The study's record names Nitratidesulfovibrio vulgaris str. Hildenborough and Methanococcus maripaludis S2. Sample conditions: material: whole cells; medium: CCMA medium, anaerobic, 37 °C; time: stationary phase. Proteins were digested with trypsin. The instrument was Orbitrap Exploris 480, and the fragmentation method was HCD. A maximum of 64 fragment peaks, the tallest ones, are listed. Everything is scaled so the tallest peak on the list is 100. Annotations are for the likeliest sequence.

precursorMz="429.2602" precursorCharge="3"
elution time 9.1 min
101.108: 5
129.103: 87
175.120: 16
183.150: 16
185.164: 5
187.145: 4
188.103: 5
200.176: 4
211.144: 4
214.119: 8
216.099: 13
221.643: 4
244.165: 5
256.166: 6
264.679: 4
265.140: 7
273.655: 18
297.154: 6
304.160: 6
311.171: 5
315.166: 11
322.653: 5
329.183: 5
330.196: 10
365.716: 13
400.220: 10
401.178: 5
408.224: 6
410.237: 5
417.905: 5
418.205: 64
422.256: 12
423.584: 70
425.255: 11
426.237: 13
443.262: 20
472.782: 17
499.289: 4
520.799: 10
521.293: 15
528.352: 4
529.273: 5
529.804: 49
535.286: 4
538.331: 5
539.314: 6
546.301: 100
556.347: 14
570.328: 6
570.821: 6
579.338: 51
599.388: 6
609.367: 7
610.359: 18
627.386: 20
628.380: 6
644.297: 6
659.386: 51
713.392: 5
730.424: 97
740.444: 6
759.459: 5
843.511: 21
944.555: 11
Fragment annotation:
mz,ion
175.120,y1
304.160,y2
418.205,y3
546.301,y4
273.655,y4++
659.386,y5
330.196,y5++
730.424,y6
365.716,y6++
843.511,y7
422.256,y7++
944.555,y8
472.782,y8++
529.804,y9++
579.338,y10++
443.262,b4
556.347,b5
627.386,b6
401.178,y3-NH3
529.273,y4-NH3
265.140,y4-NH3++
713.392,y6-NH3
520.799,y9-H2O++
521.293,y9-NH3++
570.328,y10-H2O++
570.821,y10-NH3++
211.144,b2-NH3
425.255,b4-H2O
426.237,b4-NH3
538.331,b5-H2O
610.359,b6-NH3
101.108,a1
200.176,a2
528.352,a5
599.388,a6
423.584,p-NH3+++
188.103,int NT-CO
214.119,int VN
216.099,int NT
297.154,int VNT-H2O
311.171,int NTI-H2O
315.166,int VNT
329.183,int NTI
400.220,int NTIA
ID: KVNTIAIKNER (prob. 0.99)
Intensity explained: 81%
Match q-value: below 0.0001
Protein: Sulfite reductase, dissimilatory-type subunit beta (dsvB, P45575)
Location: 247-257